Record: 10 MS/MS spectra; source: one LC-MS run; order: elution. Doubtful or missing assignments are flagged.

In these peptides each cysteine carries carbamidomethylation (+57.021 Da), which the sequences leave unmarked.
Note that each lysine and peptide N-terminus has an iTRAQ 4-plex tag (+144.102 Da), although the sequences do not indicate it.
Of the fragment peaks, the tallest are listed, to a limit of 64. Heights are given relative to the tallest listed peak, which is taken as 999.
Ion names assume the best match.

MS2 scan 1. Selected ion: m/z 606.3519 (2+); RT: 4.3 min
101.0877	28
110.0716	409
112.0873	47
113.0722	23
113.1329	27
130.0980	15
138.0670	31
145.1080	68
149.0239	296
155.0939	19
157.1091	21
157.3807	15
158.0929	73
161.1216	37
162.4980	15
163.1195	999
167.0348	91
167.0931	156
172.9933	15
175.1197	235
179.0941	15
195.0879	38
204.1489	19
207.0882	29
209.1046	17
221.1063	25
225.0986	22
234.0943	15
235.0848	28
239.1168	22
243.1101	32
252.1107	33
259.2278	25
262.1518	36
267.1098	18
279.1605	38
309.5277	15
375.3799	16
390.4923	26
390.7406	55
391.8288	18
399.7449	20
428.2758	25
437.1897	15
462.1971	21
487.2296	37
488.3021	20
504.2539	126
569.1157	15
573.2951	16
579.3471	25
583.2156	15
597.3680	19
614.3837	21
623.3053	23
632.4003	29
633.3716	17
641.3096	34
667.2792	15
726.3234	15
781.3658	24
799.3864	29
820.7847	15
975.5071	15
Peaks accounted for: no ion series assigned
Proposed peptides: no confident match

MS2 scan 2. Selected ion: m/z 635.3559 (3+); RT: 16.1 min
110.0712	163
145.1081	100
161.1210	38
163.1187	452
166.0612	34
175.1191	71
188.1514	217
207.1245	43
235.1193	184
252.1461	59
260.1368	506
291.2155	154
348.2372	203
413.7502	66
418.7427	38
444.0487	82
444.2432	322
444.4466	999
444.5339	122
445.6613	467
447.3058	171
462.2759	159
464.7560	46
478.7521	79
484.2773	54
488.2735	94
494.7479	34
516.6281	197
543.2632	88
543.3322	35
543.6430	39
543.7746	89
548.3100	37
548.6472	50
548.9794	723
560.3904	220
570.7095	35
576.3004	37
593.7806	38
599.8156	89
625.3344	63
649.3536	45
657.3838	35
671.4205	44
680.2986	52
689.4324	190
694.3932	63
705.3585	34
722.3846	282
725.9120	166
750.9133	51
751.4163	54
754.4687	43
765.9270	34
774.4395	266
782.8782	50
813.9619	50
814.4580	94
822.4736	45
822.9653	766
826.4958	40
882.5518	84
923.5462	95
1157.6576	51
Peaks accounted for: imm(H) = 110.07; tag ion = 145.11; b1 = 260.14; y1 = 291.22; y2 = 348.24; y6^2+ = 413.75; y3 = 447.31; y7^2+ = 462.28; y11^3+ = 484.28; internal PPHR = 488.27; y12^3+ = 516.63; y13^3+ = 548.98; y4 = 560.39; internal PHRPH = 625.33; y10^2+ = 657.38; y5-H2O = 671.42; y5 = 689.43; internal PPHRPH = 722.38; y11^2+ = 725.91; y12-NH3^2+ = 765.93; y12^2+ = 774.44; y13-H2O^2+ = 813.96; y13-NH3^2+ = 814.46; y13^2+ = 822.97; y6 = 826.50; y7 = 923.55; y9 = 1157.66
Proposed peptides:
  DPPHRPHPHELVGK, probability 99%

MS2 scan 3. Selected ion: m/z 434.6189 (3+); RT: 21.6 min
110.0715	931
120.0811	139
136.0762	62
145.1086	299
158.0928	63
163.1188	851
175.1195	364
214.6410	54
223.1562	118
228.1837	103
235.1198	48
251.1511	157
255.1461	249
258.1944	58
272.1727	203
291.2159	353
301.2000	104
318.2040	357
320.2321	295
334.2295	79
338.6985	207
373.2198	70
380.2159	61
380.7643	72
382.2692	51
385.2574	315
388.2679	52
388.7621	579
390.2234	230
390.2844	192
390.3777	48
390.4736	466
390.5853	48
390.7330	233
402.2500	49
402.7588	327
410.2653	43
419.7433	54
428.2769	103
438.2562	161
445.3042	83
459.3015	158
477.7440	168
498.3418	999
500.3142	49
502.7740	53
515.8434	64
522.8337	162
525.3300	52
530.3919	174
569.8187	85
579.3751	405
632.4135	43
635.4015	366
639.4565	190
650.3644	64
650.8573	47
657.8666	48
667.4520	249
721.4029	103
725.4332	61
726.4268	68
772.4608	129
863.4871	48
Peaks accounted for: imm(H) = 110.07; tag ion = 145.11; y1-NH3 = 158.09; y1 = 175.12; internal HL-CO = 223.16; internal HL = 251.15; y2-NH3 = 255.15; b1 = 258.19; y2 = 272.17; y5^2+ = 318.20; b3^2+ = 334.23; internal KH-CO = 382.27; y3 = 385.26; b4^2+ = 402.76; internal KH = 410.27; b5^2+ = 459.30; y4 = 498.34; b6^2+ = 515.84; y7^2+ = 522.83; b2 = 530.39; y5 = 635.40; a3 = 639.46; b3 = 667.45; y6 = 772.46
Proposed peptides:
  LKHHLLPR, probability 99%

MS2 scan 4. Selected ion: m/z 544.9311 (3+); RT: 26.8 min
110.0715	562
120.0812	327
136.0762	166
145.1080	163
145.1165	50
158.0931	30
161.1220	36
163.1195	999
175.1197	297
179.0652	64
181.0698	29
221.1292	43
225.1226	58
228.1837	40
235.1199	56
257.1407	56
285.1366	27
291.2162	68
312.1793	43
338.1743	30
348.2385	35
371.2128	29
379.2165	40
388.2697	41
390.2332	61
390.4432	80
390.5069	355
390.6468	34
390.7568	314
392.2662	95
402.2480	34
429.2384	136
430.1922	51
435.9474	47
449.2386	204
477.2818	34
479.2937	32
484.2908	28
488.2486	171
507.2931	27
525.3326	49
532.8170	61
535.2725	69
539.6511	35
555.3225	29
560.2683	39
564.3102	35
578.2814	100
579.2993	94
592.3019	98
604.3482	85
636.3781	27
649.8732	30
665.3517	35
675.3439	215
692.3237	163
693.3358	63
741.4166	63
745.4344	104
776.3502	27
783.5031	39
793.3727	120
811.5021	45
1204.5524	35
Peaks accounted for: imm(H) = 110.07; imm(F) = 120.08; imm(Y) = 136.08; tag ion = 145.11; y1-NH3 = 158.09; y1 = 175.12; y3^2+ = 225.12; y2 = 312.18; b4-H2O^2+ = 338.17; b2 = 429.24; y3 = 449.24; y4-H2O = 560.27; a3 = 564.31; y4 = 578.28; b3 = 592.30; b4-H2O = 675.34; y5 = 692.32; y6-NH3 = 776.35; y6 = 793.37; y9 = 1204.55
Proposed peptides:
  HFYTFTNEHHR, probability 99%

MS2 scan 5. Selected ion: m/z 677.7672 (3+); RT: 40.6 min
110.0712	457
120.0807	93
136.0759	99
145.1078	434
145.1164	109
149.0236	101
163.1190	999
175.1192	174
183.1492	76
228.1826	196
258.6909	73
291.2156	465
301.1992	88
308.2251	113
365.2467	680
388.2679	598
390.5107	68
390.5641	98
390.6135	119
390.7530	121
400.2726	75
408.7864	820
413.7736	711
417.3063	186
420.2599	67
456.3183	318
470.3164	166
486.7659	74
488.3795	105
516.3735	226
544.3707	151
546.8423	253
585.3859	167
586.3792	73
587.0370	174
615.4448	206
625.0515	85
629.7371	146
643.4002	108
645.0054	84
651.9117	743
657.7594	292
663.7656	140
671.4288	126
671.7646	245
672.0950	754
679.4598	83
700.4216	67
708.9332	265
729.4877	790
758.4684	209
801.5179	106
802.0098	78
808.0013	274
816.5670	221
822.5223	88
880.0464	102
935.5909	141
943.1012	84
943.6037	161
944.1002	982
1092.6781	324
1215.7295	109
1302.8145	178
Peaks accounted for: imm(F) = 120.08; tag ion = 145.11; b2^2+ = 258.69; y1 = 291.22; b3^2+ = 308.23; b4^2+ = 365.25; y2 = 388.27; y4-NH3^2+ = 400.27; y4^2+ = 408.79; b5^2+ = 413.77; b1 = 417.31; b6^2+ = 470.32; a2 = 488.38; b2 = 516.37; y3 = 544.37; y6^2+ = 546.84; b3 = 615.44; y8-NH3^2+ = 643.40; y8^2+ = 651.91; p-H2O^3+ = 671.76; p-NH3^3+ = 672.10; y9-NH3^2+ = 700.42; y9^2+ = 708.93; b4 = 729.49; y10^2+ = 758.47; y11^2+ = 808.00; y4 = 816.57; b10^2+ = 822.52; y6 = 1092.68; b8 = 1215.73; y8 = 1302.81
Proposed peptides:
  KVVNPLFEKRPK, probability 99%

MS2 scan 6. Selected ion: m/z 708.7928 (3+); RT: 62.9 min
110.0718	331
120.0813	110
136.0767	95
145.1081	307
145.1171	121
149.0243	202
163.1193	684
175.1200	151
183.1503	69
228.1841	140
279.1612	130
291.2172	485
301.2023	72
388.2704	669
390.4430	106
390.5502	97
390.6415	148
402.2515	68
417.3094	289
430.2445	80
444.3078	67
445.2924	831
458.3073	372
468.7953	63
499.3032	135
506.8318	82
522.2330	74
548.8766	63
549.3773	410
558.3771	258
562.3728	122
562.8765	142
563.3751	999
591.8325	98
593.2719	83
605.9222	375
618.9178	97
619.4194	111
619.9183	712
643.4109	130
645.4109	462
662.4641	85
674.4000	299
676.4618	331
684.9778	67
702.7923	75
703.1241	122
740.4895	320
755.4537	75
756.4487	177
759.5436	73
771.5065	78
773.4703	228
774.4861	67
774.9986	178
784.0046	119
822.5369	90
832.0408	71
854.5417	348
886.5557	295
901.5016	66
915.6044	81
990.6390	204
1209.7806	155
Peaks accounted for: y1 = 291.22; y2 = 388.27; internal EK = 402.25; b1 = 417.31; y3 = 445.29; b4^2+ = 458.31; internal PEK = 499.30; b5^2+ = 506.83; y4 = 558.38; b6^2+ = 563.38; b7^2+ = 619.92; b3 = 643.41; y5 = 645.41; b8^2+ = 676.46; p-H2O^3+ = 702.79; p-NH3^3+ = 703.12; b9^2+ = 740.49; y6-H2O = 755.45; y6-NH3 = 756.45; y6 = 773.47; b10-H2O^2+ = 775.00; b10^2+ = 784.00; b11-NH3^2+ = 832.04; y13^2+ = 854.54; y7 = 886.56; b4 = 915.60; y10 = 1209.78
Proposed peptides:
  KPEKPLILQSLGPK, probability 99%

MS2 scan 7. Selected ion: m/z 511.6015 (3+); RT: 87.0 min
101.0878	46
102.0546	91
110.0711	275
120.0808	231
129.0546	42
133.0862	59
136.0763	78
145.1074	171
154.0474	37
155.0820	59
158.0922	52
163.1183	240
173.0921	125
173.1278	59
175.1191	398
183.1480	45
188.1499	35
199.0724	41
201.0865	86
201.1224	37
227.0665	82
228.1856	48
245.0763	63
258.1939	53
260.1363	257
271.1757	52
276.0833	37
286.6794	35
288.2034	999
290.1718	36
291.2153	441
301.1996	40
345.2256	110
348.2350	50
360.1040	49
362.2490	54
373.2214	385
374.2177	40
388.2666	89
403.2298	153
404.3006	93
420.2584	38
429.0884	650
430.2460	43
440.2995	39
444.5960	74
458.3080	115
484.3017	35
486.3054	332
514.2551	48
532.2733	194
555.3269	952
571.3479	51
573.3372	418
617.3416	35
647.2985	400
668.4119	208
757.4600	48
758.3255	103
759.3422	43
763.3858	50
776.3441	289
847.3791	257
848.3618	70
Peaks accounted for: imm(E) = 102.05; y1-NH3 = 158.09; internal AE-CO = 173.09; internal IS-CO = 173.13; y1 = 175.12; internal AE = 201.09; internal IS = 201.12; internal ED-H2O = 227.07; internal ED = 245.08; b1 = 260.14; y2-NH3 = 271.18; y2 = 288.20; a2 = 345.23; internal DED = 360.10; b2 = 373.22; y3 = 403.23; a3 = 458.31; b3 = 486.31; y4 = 532.27; b4-H2O = 555.33; b4 = 573.34; y5 = 647.30; b5-H2O = 668.41; b6 = 757.46; y6-H2O = 758.33; y6 = 776.34; y7 = 847.38
Proposed peptides:
  DIISIAEDEDLR, probability 99%

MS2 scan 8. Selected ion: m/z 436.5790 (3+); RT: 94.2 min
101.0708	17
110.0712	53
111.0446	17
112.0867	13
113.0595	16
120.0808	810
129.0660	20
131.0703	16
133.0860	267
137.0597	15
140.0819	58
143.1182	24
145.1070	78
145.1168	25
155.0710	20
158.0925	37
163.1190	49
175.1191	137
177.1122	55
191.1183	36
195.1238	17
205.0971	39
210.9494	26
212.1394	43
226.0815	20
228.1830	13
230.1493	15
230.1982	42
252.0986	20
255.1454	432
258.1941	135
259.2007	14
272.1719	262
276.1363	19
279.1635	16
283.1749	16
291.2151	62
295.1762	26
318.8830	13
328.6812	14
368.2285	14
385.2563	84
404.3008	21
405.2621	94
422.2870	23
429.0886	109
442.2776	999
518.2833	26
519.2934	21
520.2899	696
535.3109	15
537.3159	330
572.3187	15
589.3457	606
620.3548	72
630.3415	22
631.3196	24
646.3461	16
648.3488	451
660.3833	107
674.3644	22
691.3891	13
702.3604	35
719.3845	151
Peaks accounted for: imm(Q) = 101.07; imm(R-NH3) = 112.09; imm(F) = 120.08; y1-NH3 = 158.09; y1 = 175.12; internal FG = 205.10; a1 = 230.20; y2-NH3 = 255.15; b1 = 258.19; y2 = 272.17; internal AFG = 276.14; y5^2+ = 295.18; y3-NH3 = 368.23; y3 = 385.26; b2 = 405.26; y4 = 442.28; b3 = 520.29; y5-NH3 = 572.32; y5 = 589.35; a4 = 620.35; b4-H2O = 630.34; b4-NH3 = 631.32; b4 = 648.35; y6 = 660.38; a5 = 691.39; b5-NH3 = 702.36; b5 = 719.38
Proposed peptides:
  LFDQAFGLPR, probability 99%

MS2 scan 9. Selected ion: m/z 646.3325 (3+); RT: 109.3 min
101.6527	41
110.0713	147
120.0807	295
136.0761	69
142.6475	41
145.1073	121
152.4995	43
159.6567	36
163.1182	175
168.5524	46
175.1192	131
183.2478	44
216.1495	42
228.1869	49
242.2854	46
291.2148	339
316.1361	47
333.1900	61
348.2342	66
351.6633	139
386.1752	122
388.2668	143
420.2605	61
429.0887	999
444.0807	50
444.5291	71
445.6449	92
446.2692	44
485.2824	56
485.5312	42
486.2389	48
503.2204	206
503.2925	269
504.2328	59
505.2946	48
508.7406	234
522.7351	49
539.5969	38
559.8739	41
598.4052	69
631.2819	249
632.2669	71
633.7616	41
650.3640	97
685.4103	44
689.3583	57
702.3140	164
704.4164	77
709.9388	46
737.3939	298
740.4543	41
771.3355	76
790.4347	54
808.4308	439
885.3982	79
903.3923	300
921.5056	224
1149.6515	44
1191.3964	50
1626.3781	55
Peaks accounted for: imm(F) = 120.08; y1 = 175.12; y3 = 333.19; y4 = 446.27; y5-H2O = 485.28; b4 = 503.22; y5 = 503.29; b5 = 631.28; y6 = 650.36; b6 = 702.31; y7 = 737.39; b7-H2O = 771.34; y8 = 808.43; b8 = 903.39; y9 = 921.51
Proposed peptides:
  GDADQASNILASFGLSAR, probability 99%

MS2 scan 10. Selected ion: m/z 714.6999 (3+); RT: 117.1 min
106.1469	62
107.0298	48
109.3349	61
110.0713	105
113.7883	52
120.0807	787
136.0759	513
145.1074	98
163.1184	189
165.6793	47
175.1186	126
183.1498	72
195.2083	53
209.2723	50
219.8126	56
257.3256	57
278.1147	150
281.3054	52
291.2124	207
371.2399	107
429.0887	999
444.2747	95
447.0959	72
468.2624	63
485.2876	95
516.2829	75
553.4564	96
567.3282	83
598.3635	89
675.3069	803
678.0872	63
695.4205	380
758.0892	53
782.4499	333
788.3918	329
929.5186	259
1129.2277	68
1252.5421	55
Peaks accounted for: no ion series assigned
Proposed peptides: unidentified
Part of the spectrum fits: ATENDIYNFFSPLNPVR, charge 3, m/z 714.36; its peaks: y1 = 175.12; y3 = 371.24; y5 = 598.36; b5 = 675.31; y6 = 695.42; y7 = 782.45; b6 = 788.39; y8 = 929.52

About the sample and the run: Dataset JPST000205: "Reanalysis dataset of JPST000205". Sample from Homo sapiens. The sample: strain: HCT116; material: cells; health: colorectal cancer; itraq mix: metastatic clone (116, 117) vs non-metastatic parent clone (114, 115). The peptides come from proteins digested with trypsin. Spectra were acquired on LTQ Orbitrap Velos.